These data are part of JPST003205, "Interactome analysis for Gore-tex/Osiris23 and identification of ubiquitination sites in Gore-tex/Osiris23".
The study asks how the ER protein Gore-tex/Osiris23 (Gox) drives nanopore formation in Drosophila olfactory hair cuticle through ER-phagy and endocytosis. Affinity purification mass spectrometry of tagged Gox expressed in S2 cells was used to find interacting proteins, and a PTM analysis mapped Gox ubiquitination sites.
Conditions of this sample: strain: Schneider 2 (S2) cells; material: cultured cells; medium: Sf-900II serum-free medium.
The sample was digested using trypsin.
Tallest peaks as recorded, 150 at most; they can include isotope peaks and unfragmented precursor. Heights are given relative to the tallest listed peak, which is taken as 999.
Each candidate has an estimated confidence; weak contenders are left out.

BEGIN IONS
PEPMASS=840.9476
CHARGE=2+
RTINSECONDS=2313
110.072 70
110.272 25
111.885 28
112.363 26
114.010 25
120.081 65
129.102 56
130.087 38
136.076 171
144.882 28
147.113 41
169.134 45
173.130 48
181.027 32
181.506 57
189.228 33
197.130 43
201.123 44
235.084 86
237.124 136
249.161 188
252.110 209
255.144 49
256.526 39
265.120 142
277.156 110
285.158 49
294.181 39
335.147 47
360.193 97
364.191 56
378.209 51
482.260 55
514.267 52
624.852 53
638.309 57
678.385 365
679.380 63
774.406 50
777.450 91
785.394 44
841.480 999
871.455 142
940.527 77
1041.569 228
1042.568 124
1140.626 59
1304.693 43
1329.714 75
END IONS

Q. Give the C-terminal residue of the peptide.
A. That is lysine (K).

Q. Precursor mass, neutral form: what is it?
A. The expression (m/z − 1.00728) × 2 evaluates to 1679.881 Da.

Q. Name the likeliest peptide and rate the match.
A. LYTYVTYVPVSTFK, probability 0.99

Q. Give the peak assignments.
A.
147.113	y(1)
294.181	y(2)
482.260	y(4)
678.385	y(6)
777.450	y(7)
940.527	y(8)
1041.569	y(9)
1140.626	y(10)
277.156	b(2)
378.209	b(3)
129.102	y(1)-H2O
130.087	y(1)-NH3
360.193	b(3)-H2O
249.161	a(2)
169.134	internal VP-CO
173.130	internal VT-CO
197.130	internal VP
201.123	internal VT
237.124	internal YT-CO
265.120	internal YT
364.191	internal TYV
120.081	imm F
136.076	imm Y
1042.568	y(9) 13C

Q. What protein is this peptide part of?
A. Large ribosomal subunit protein eL31 (RpL31, Q9V597), residues 99 to 112.

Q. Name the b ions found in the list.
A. b2 and b3.

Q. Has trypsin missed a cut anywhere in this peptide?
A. Missed cleavages: none.